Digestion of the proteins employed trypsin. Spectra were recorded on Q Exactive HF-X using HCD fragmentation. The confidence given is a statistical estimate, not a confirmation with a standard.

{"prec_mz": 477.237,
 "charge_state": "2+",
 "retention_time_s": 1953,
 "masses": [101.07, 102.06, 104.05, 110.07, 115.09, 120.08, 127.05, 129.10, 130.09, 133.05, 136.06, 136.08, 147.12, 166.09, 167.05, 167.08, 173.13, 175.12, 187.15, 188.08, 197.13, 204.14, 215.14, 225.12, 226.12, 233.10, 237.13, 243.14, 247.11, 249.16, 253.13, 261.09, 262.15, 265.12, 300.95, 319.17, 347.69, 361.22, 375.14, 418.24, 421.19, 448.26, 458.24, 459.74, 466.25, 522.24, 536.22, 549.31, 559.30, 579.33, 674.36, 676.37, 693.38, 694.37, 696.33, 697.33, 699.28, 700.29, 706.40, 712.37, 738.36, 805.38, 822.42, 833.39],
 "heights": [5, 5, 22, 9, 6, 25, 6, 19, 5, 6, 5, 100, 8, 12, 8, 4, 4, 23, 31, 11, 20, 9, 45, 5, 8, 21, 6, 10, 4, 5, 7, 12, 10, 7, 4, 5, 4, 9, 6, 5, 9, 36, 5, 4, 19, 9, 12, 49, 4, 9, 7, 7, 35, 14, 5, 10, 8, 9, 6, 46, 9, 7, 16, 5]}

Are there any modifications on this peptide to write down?
No, there is none to report.

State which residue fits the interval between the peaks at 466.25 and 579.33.
The two peaks differ by 113.08; this matches leucine or isoleucine (L/I), residue mass 113.08.

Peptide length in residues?
It has 7 residues.

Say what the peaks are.
101.07 [imm(Q)], 102.06 [imm(E)], 104.05 [imm(M)], 136.08 [imm(Y)], 175.12 [y(1)+], 233.10 [a(2)+], 261.09 [b(2)+], 375.14 [b(3)+], 466.25 [y(3)+], 579.33 [y(4)+], 693.38 [y(5)+], 822.42 [y(6)+]

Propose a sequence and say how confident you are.
MENLYQR
Assignment confidence: 99%
Looks chimeric with: ELYTSVSR (2+, m/z 477.76): 243.14 [b(2)+], 262.15 [y(2)+], 361.22 [y(3)+], 448.26 [y(4)+], 549.31 [y(5)+], 712.37 [y(6)+]